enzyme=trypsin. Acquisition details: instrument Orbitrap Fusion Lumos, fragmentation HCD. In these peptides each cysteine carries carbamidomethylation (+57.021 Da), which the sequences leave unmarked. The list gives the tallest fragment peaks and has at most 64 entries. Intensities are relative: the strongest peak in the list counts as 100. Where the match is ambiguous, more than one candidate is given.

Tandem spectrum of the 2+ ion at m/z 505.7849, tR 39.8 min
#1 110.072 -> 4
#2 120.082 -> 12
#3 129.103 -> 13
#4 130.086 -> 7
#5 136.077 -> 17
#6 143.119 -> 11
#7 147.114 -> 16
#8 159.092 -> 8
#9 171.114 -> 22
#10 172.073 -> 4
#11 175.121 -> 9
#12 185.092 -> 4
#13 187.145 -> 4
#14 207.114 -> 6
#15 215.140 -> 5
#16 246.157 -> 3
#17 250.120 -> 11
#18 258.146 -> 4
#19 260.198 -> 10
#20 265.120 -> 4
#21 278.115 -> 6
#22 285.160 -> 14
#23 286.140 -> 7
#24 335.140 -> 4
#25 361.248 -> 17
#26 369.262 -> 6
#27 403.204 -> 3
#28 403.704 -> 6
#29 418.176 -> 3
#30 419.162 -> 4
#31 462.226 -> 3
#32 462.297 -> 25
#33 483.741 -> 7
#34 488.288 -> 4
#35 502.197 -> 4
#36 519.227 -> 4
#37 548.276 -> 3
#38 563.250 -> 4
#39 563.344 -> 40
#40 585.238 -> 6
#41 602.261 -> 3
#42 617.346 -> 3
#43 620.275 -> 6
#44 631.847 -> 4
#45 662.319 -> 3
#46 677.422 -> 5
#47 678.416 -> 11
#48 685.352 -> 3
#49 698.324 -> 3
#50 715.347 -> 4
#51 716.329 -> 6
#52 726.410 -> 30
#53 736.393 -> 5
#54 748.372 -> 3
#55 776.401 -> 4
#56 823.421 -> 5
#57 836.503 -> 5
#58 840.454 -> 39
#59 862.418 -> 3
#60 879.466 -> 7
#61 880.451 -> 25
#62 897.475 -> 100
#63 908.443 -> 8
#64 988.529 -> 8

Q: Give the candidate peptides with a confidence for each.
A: LGNYTTTIK
Confidence: secure

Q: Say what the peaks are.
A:
- 129.103: y1-H2O
- 130.086: y1-NH3
- 136.077: Y immonium
- 143.119: a2
- 147.114: y1
- 171.114: b2
- 172.073: GN internal
- 187.145: TI-CO internal
- 215.140: TI internal
- 250.120: NY-CO internal
- 260.198: y2
- 265.120: YT internal
- 278.115: NY internal
- 285.160: b3
- 335.140: GNY internal
- 361.248: y3
- 462.297: y4
- 563.344: y5
- 726.410: y6
- 823.421: y7-NH3
- 840.454: y7
- 879.466: y8-H2O
- 880.451: y8-NH3
- 897.475: y8